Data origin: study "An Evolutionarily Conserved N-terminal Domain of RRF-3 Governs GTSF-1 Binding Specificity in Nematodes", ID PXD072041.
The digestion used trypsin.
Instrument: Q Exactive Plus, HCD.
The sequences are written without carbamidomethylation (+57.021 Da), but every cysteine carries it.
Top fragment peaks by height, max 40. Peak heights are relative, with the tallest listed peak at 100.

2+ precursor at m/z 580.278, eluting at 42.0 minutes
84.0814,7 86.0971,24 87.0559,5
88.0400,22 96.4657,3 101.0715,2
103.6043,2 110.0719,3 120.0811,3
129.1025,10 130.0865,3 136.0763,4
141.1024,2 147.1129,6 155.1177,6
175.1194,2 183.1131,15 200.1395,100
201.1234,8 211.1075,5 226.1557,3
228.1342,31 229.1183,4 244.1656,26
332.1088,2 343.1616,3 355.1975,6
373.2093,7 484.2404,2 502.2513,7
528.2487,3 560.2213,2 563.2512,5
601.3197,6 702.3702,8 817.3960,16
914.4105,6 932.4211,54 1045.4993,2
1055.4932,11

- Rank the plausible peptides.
  NLDDTVEEPK
P(correct): 0.99

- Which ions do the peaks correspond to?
  84.0814 is immonium K-NH3; 86.0971 is immonium L/I; 87.0559 is a1; 88.0400 is immonium D; 129.1025 is y1-H2O; 130.0865 is y1-NH3; 147.1129 is y1; 183.1131 is int TV-H2O; 200.1395 is a2; 201.1234 is int TV; 211.1075 is b2-NH3; 226.1557 is y2-H2O; 228.1342 is b2; 229.1183 is int LD; 244.1656 is y2; 332.1088 is int DDT; 343.1616 is b3; 355.1975 is y3-H2O; 373.2093 is y3; 484.2404 is y4-H2O; 502.2513 is y4; 601.3197 is y5; 702.3702 is y6; 817.3960 is y7; 914.4105 is y8-H2O; 932.4211 is y8; 1045.4993 is y9

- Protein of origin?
  RNA binding protein (WBGene00109653, A0A2A6B4H2, Pristionchus pacificus), residues 315 to 324.